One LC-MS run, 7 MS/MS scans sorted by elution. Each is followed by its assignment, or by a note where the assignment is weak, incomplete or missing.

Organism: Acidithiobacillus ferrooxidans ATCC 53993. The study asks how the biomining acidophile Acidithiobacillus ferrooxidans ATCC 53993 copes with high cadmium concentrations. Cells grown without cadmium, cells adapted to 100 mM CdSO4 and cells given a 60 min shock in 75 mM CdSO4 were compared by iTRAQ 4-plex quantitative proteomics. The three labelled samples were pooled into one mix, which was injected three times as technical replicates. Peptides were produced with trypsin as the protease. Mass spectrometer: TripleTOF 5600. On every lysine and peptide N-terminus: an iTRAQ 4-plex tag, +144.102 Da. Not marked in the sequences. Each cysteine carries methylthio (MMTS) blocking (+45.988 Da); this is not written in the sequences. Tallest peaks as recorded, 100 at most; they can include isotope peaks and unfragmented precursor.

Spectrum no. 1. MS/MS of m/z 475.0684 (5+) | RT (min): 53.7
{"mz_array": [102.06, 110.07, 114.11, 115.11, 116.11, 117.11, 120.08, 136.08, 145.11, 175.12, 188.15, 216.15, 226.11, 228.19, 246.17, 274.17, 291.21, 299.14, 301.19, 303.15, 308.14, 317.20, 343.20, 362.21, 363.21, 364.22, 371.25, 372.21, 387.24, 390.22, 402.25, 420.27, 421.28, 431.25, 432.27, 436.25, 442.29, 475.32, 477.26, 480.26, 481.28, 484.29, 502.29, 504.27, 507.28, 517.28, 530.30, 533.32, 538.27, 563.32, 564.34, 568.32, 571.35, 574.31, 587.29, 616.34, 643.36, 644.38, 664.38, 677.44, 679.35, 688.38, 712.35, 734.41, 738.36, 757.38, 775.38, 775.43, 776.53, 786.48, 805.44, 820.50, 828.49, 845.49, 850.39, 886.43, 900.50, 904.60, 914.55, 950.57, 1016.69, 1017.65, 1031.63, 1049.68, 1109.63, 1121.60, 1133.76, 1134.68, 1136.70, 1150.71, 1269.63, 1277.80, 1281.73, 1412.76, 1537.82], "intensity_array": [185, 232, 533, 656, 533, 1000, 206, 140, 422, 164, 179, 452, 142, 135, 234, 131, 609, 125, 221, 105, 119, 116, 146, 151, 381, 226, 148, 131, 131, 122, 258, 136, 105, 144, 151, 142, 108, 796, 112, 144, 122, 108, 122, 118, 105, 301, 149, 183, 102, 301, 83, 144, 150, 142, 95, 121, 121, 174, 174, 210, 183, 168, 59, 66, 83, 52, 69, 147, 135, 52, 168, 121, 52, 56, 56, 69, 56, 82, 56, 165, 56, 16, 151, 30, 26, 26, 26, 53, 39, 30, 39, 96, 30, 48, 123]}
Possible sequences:
* AFPGGNENYTQKVNKK | 75%
Fragment annotation:
tag reporter 117.11
tag reporter 115.11
y1 291.21
tag reporter 114.11
tag reporter 116.11
b1 216.15
b2 363.21
b4 517.28
imm. F 120.08
a1 188.15
a3 432.27
b5 574.31
imm. Y 136.08
y4 776.53
y7 1277.80

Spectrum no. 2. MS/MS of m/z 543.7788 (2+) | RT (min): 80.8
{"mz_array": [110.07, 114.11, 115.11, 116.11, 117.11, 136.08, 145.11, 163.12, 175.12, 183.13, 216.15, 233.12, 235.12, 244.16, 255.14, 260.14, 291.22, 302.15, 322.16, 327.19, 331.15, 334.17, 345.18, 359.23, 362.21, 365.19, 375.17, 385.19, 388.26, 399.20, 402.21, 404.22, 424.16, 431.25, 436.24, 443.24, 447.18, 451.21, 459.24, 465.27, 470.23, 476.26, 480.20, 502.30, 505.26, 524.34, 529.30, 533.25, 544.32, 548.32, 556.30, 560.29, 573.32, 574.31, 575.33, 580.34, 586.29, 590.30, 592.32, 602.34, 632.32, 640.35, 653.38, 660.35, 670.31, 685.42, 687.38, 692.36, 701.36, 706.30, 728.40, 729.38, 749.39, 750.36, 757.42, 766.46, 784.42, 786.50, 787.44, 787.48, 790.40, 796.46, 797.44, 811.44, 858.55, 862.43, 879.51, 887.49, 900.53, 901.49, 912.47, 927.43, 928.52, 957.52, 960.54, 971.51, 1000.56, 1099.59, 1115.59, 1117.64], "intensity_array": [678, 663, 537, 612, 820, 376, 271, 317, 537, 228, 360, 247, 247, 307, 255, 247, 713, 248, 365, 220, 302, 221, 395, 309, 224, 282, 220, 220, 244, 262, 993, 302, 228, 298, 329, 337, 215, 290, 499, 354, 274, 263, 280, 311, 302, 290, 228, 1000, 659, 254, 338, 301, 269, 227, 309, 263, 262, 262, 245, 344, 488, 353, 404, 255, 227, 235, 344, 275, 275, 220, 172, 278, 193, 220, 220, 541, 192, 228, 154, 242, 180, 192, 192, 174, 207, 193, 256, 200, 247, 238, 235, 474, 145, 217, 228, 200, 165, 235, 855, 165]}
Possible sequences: unassigned

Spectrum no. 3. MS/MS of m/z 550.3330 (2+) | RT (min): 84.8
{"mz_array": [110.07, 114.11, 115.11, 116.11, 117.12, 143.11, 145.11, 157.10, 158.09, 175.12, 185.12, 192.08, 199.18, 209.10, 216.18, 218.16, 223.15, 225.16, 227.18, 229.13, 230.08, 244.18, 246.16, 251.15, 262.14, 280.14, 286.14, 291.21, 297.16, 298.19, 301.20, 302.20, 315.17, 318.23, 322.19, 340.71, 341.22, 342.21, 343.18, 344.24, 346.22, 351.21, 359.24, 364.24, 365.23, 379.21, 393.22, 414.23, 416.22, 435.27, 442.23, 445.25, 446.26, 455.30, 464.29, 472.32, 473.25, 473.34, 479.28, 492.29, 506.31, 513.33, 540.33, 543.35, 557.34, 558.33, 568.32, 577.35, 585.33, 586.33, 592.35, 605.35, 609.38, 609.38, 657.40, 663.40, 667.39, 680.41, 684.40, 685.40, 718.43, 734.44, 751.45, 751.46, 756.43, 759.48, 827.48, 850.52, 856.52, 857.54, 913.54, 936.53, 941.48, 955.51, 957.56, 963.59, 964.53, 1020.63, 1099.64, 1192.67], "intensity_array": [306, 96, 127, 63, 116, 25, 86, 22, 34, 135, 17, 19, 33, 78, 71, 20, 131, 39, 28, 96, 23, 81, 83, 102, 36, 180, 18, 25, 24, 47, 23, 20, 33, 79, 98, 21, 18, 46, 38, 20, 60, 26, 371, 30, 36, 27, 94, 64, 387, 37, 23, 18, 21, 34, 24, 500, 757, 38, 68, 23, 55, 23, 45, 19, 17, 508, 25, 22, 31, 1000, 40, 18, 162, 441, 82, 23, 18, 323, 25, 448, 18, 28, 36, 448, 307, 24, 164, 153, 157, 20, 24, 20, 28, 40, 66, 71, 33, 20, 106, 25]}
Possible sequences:
* TIEPRLAR | 25%
Fragment annotation:
b2 359.24
y1 175.12
tag reporter 115.11
tag reporter 117.12
y2-NH3 229.13
tag reporter 114.11
whole tag 145.11
b1 246.16
tag reporter 116.11
y5-NH3^2 298.19
y3-NH3 342.21
y1-NH3 158.09
b4 585.33
a1 218.16

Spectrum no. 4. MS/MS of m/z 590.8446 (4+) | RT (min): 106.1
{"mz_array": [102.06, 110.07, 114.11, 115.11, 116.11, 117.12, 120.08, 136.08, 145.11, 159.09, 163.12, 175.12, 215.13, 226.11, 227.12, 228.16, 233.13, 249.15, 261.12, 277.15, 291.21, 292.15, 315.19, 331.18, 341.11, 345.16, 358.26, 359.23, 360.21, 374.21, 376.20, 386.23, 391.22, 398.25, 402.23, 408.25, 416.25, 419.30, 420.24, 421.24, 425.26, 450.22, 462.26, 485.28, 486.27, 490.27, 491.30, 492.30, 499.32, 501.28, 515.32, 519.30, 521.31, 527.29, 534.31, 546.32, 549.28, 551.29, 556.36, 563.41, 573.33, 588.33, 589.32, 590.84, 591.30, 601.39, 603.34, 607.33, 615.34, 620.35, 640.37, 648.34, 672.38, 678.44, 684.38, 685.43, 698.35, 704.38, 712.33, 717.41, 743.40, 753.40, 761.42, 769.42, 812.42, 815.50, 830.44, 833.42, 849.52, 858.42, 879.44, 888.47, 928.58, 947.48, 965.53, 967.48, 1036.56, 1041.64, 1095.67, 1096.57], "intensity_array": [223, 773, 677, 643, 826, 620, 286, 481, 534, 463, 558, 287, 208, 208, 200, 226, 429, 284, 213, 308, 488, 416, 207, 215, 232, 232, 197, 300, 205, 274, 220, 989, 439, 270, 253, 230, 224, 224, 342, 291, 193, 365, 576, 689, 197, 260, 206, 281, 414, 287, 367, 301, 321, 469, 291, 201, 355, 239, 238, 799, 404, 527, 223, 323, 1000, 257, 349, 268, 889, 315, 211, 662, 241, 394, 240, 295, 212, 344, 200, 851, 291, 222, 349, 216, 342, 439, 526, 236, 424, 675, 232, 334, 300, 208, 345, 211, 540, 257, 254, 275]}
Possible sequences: no peptide assigned

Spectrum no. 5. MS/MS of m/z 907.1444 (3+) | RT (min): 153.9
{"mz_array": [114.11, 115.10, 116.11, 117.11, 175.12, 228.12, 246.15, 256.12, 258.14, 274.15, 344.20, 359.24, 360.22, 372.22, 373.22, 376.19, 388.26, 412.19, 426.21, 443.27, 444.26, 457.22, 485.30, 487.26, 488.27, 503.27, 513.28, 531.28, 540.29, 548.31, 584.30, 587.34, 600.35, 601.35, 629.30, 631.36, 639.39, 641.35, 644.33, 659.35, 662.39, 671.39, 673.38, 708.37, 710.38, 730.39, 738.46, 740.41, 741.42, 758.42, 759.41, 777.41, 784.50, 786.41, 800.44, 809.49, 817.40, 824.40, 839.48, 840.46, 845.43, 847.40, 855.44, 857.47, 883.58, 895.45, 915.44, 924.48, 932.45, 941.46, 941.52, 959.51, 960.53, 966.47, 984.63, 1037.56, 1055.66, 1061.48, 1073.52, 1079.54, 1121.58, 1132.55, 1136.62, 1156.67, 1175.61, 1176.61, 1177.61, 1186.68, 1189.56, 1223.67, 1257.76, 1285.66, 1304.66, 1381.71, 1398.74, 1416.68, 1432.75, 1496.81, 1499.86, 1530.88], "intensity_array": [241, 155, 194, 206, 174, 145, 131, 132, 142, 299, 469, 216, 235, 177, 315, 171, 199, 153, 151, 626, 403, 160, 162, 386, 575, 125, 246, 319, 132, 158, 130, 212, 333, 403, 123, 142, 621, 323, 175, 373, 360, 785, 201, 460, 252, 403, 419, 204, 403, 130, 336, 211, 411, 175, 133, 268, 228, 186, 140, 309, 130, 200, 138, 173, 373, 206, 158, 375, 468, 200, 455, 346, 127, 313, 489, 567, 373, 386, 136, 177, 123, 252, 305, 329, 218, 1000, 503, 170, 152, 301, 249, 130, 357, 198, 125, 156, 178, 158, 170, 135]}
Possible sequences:
* AQVPVVAQGTGADSASVIFDALTTTR | 99%
Elemental formula: C115[13C]3H195N32[15N]O40 | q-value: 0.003 | Species: Acidithiobacillus ferrooxidans
Fragment annotation:
b3 443.27
b5 639.39
y9 1037.56
b2 344.20
b6 738.46
y8 924.48
y6 662.39
y7-H2O 759.41
y10 1136.62
b12 1223.67
b7 809.49
tag reporter 114.11
y7 777.41
tag reporter 117.11
y13 1381.71
tag reporter 116.11
y1 175.12
internal IFD 376.19
b15 1496.81
tag reporter 115.10
internal ASV 258.14

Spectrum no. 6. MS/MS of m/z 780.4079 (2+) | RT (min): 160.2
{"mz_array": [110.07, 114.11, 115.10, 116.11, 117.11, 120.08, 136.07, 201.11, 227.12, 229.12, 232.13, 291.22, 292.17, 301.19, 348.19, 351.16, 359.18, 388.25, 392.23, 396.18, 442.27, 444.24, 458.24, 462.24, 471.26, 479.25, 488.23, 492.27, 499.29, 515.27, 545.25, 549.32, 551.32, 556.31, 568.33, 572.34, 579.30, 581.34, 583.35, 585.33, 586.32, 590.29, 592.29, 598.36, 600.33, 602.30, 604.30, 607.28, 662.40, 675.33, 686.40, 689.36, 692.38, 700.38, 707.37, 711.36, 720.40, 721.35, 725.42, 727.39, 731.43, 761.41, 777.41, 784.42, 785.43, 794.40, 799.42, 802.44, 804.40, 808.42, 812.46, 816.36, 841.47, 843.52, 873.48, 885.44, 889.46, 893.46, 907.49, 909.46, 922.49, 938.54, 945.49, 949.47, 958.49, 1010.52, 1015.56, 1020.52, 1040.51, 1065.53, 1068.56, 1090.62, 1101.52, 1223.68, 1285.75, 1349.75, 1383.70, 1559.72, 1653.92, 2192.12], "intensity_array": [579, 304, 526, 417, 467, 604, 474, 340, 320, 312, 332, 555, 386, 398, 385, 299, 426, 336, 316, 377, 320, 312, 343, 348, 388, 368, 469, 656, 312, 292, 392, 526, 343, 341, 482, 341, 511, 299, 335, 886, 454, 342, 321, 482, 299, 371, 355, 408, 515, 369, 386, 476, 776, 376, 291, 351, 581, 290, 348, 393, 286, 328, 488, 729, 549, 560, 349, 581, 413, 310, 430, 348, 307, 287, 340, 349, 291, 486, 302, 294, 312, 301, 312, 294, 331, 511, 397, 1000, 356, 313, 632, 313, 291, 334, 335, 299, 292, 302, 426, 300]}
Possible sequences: unidentified

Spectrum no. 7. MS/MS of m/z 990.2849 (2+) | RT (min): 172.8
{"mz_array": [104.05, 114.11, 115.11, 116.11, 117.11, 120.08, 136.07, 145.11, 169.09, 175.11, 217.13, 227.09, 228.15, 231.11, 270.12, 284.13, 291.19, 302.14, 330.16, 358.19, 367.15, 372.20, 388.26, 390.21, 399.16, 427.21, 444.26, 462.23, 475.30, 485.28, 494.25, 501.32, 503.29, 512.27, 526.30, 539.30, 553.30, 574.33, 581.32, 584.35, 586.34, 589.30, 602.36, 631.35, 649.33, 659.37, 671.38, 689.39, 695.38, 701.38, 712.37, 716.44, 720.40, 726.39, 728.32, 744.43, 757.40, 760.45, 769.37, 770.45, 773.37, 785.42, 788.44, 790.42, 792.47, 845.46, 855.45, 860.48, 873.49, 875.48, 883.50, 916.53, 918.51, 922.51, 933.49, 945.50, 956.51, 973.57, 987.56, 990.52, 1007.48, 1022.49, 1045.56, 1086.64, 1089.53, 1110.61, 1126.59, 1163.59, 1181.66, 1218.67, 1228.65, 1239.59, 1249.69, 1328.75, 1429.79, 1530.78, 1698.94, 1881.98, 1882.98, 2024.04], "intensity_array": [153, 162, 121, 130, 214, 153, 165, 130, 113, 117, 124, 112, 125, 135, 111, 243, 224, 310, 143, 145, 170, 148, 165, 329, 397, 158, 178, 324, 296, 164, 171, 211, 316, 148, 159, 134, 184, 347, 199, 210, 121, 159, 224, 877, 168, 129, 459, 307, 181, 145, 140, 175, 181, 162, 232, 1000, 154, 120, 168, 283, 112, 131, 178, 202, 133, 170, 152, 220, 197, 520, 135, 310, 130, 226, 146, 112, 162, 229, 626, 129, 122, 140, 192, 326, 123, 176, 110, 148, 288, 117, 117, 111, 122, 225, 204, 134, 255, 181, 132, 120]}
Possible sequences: unidentified